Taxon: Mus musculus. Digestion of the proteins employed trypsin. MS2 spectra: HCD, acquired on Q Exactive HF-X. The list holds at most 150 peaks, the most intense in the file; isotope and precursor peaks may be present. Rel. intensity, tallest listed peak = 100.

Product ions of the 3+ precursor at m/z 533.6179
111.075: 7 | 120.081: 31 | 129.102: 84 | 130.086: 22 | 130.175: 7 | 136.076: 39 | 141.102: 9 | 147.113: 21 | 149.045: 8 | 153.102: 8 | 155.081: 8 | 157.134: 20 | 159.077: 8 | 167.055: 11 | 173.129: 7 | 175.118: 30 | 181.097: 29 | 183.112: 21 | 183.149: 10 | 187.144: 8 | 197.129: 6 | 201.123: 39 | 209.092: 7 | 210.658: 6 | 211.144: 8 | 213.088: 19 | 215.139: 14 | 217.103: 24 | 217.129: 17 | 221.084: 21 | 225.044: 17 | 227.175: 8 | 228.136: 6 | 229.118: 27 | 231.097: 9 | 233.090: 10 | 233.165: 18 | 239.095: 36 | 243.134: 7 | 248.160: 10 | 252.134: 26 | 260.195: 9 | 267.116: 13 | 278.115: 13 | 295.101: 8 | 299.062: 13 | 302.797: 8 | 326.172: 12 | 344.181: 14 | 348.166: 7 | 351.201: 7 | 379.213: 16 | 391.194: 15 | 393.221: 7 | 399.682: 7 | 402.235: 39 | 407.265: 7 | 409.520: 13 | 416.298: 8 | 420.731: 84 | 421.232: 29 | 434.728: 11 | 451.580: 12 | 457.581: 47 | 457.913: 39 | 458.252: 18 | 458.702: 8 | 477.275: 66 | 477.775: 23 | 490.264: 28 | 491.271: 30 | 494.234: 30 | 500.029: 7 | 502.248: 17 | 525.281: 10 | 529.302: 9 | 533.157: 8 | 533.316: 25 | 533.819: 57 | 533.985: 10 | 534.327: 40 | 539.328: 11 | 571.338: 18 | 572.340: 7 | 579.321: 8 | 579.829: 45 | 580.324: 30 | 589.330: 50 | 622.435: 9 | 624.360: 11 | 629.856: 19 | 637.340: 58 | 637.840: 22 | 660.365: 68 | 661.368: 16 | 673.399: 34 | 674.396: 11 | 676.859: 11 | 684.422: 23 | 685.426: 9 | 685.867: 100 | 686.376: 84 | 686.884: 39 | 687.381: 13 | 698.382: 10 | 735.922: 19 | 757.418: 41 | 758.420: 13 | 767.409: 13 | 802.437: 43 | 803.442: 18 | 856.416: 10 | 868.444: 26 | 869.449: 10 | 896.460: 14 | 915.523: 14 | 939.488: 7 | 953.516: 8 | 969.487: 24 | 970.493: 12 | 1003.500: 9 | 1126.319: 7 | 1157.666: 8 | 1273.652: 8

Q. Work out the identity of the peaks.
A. [(147.113, "y1"), (248.160, "y2"), (402.235, "y4"), (529.302, "y10++"), (579.829, "y11++"), (637.340, "y12++"), (685.867, "y13++"), (457.581, "y13+++"), (229.118, "b2"), (326.172, "b3"), (129.102, "y1-H2O"), (130.086, "y1-NH3"), (420.731, "y8-NH3++"), (676.859, "y13-H2O++"), (201.123, "a2"), (421.232, "y8-NH3++ iso1"), (457.913, "y13+++ iso1"), (458.252, "y13+++ iso2"), (637.840, "y12++ iso1")]

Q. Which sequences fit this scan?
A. {"LDPDTISRGELPGTK": "99%"}